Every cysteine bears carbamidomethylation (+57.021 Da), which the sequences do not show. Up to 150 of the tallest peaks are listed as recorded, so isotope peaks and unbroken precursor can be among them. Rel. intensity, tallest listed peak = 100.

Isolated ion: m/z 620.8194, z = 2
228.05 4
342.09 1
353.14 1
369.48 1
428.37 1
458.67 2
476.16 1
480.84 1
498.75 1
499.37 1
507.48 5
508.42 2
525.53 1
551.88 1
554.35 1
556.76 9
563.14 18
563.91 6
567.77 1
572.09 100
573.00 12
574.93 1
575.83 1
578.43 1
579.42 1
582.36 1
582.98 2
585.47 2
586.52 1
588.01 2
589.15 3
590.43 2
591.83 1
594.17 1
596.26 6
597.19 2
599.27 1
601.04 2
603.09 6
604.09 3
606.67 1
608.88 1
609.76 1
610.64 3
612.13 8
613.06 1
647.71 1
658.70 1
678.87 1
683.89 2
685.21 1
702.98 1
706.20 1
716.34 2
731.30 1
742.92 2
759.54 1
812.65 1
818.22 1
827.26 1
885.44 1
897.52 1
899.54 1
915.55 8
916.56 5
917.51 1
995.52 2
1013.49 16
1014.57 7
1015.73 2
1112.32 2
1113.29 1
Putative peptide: KVPSLSSLS(ph)SR 35%; alternatively KVPSLSS(ph)LSSR 30%; alternatively KVPSLSSLSS(ph)R 25%; alternatively KVPSLS(ph)SLSSR 5%
Localization is not certain.
Neutral mass: 1239.624 Da
Peak labels (first sequence):
| m/z | ion |
|---|---|
| 572.09 | parent-H3PO4++ |
| 1013.49 | y9 |
| 556.76 | y10++ |
| 915.55 | y9-H3PO4 |
| 228.05 | b2 |
| 995.52 | y9-H2O |

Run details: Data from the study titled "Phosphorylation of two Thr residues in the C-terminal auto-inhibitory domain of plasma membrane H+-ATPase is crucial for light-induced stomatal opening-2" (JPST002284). Source species: Arabidopsis thaliana. Sample details: material: guard cell protoplasts; extract: phosphopeptide enrichment (HAMMOC titania). Digestion: trypsin. Mass spectrometer: LTQ Orbitrap. Fragment masses are of low resolution, good to about 0.5 m/z.